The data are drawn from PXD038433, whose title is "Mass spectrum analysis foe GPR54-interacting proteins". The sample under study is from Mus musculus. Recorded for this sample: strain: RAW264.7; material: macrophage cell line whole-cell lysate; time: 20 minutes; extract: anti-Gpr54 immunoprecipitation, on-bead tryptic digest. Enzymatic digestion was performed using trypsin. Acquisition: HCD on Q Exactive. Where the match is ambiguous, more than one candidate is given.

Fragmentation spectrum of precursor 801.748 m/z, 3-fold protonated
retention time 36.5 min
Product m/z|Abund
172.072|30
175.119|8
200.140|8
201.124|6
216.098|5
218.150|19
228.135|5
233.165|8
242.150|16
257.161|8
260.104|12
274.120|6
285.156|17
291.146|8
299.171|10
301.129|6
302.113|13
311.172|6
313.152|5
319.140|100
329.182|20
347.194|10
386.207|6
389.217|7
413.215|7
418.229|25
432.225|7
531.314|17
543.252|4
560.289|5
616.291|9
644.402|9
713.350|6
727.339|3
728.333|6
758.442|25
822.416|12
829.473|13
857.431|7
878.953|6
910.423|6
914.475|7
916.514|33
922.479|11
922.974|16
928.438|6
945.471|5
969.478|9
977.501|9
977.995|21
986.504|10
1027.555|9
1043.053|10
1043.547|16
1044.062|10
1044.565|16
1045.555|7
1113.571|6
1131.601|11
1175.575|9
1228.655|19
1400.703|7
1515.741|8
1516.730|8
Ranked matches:
  NGFIQSLKDD[+57.0215]PSQSANLLAEAK - 70%
  NGFIQSLKD[+57.0215]DPSQSANLLAEAK - 20%
The fragments leave the site open.
Ion assignments (top candidate): 172.072 is b(2), 200.140 is y(2)-H2O, 201.124 is y(2)-NH3, 216.098 is internal-QS, 218.150 is y(2), 228.135 is internal-NL, 242.150 is internal-IQ, 291.146 is a(3), 299.171 is internal-ANL, 301.129 is b(3)-H2O, 302.113 is b(3)-NH3, 313.152 is internal-PSQ, 319.140 is b(3), 329.182 is y(3)-H2O, 347.194 is y(3), 386.207 is internal-SANL, 389.217 is internal-FIQ, 418.229 is y(4), 432.225 is b(4), 531.314 is y(5), 543.252 is b(5)-NH3, 560.289 is b(5), 644.402 is y(6), 758.442 is y(7), 822.416 is y(15)++, 829.473 is y(8), 878.953 is y(16)++, 916.514 is y(9), 922.479 is y(17)++, 922.974 is y(17)++ M+1, 928.438 is b(17)-NH3++, 977.501 is y(18)-H2O++, 977.995 is y(18)-NH3++, 986.504 is y(18)++, 1027.555 is y(10)-NH3, 1043.053 is y(19)++, 1043.547 is y(19)++ M+1, 1044.565 is y(10), 1131.601 is y(11), 1175.575 is b(10), 1228.655 is y(12), 1400.703 is y(13), 1515.741 is y(14)